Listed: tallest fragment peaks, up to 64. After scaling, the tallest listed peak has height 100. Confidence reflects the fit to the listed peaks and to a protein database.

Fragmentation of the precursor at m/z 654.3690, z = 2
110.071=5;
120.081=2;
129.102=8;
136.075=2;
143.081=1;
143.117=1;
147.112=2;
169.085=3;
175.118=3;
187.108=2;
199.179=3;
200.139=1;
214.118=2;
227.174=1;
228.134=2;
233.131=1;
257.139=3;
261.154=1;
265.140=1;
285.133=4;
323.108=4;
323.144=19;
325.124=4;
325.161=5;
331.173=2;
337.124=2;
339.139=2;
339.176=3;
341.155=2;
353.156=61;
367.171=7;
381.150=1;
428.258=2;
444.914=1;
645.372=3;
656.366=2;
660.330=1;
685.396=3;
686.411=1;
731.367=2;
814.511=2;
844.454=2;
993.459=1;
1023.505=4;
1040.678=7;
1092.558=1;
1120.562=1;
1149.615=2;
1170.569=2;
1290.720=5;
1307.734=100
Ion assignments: 175.118 (y1 +R), 645.372 (precursor-H2O 2+), 1307.734 (precursor), 120.081 (Imm-F)
Proposed peptide: TVFKTENSILR (60%)
Precursor neutral mass: 1306.723 Da

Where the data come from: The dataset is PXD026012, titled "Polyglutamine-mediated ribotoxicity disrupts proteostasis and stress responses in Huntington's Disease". Organisms in this study: Homo sapiens and Mus musculus. Digestion enzyme: trypsin. Charge deconvolution was applied to those fragments whose charge was readable.